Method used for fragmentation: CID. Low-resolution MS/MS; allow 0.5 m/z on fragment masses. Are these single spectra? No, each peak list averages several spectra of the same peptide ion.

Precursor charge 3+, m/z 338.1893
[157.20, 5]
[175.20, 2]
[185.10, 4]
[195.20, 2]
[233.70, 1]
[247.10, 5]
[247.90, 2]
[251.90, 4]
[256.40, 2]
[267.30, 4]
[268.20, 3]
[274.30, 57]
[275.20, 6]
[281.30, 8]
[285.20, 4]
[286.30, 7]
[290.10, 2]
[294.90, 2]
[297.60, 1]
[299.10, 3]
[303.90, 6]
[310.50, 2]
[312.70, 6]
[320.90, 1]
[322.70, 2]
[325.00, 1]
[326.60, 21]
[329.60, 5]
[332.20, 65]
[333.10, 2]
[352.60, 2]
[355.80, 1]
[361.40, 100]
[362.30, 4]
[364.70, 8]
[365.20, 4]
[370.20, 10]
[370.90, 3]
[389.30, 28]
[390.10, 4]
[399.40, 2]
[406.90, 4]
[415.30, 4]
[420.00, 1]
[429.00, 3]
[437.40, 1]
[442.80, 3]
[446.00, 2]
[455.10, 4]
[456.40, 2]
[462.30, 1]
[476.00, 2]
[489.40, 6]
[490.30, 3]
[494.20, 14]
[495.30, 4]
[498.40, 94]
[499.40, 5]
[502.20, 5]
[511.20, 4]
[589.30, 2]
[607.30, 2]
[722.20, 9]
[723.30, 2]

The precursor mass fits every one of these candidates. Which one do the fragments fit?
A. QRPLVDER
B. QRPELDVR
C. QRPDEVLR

Choice B (QRPELDVR). Number of matched b and y ions: 9 for A, 14 for B and 5 for C.

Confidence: 0.99
Annotated peaks: 251.90 is y4²⁺, 274.30 is y2, 285.20 is b2, 332.20 is p-H2O³⁺, 361.40 is b6-H2O²⁺, 370.20 is b6²⁺, 389.30 is y3, 390.10 is y3 isotope, 442.80 is y7²⁺, 511.20 is b4